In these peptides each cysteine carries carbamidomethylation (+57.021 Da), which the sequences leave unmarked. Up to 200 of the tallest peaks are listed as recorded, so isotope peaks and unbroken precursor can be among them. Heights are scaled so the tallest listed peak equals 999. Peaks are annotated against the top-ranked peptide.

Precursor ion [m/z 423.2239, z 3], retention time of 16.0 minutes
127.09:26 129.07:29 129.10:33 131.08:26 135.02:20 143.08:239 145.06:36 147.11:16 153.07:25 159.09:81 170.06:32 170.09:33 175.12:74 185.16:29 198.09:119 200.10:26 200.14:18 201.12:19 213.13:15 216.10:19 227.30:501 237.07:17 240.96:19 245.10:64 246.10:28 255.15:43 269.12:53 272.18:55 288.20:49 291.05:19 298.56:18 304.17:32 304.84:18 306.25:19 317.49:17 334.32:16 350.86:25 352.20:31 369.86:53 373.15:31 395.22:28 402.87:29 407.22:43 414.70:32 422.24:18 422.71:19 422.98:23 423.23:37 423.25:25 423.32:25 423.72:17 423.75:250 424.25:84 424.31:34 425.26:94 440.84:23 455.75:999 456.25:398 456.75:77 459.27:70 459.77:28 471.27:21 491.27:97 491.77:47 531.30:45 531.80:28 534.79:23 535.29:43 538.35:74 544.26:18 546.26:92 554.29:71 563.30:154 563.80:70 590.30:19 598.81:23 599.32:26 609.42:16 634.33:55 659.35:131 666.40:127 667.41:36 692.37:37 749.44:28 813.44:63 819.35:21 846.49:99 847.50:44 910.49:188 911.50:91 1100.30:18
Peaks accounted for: 129.07 int(AG), 143.08 b2, 145.06 int(GS), 175.12 y1, 198.09 int(AGS-H2O), 200.10 b3, 213.13 y3^2, 216.10 int(AGS), 245.10 int(PM[Oxidation]), 269.12 b4-H2O, 288.20 y2, 373.15 int(PM[Oxidation]Q), 407.22 y6^2, 423.23 precursor^3, 423.75 y7-CH4SO^2, 424.25 y7-CH4SO^2 13C, 425.26 y3, 455.75 y7^2, 456.25 y7^2 13C, 456.75 y7^2 13C2, 459.27 y8-CH4SO^2, 459.77 y8-CH4SO^2 13C, 491.27 y8^2, 491.77 y8^2 13C, 531.30 y10-CH4SO^2, 531.80 y10-CH4SO^2 13C, 534.79 y9^2, 538.35 y4, 554.29 y10-H2O^2, 563.30 y10^2, 563.80 y10^2 13C, 590.30 y11-NH3^2, 598.81 y11^2, 599.32 y11^2 13C, 634.33 precursor^2, 666.40 y5, 667.41 y5 13C, 749.44 y6-CH4SO, 813.44 y6, 846.49 y7-CH4SO, 847.50 y7-CH4SO 13C, 910.49 y7, 911.50 y7 13C
Likeliest peptide: AAGSAPM[Oxidation]QLHLR
Confidence: 0.99
Bonds covered: 11 of 11
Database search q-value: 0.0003

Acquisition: The origin of the sample is Homo sapiens. Protease used: trypsin. Fragmentation by HCD; spectra measured on Orbitrap Exploris 480.